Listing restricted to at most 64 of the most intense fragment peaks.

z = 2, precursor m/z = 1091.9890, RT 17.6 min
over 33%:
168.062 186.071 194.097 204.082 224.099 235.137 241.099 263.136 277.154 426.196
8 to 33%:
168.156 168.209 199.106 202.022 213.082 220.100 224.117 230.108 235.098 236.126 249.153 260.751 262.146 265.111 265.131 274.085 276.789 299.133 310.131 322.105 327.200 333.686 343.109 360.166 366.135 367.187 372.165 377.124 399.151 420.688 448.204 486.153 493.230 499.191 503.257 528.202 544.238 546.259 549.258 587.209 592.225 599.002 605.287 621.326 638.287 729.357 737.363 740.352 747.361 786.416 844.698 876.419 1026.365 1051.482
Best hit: YVYLYEAETSSGITGTADSR (90%)
Chemical formula: C95H143N23O36 | Monoisotopic mass: 2182.0066 Da | Mass error: -19.8 ppm | Share of listed intensity explained: 15% | Source protein: Apolipoprotein B (APOB, A0A8V0XV56) | Residues: 44-63 | Taxon: Gallus gallus | Precursor neutral mass: 2181.963 Da | Residues whose order the peaks leave open: Y1-V2, L4-T9, S10-G15, A17-D18, S19-R20
Explained peaks: 235.137 -> a2, 262.146 -> y2, 263.136 -> b2, 426.196 -> b3, 448.204 -> y4, 549.258 -> y5, 1051.482 -> y11

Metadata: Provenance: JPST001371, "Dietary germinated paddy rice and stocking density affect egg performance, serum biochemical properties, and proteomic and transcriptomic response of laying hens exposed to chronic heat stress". The biological material was derived from Gallus gallus. Recorded for this sample: strain: Hy-line Brown; material: serum; heat stress: chronic cyclic 27-35 °C; method: nanoLC-MS/MS Q-TOF positive mode. Enzyme used for proteolysis: trypsin.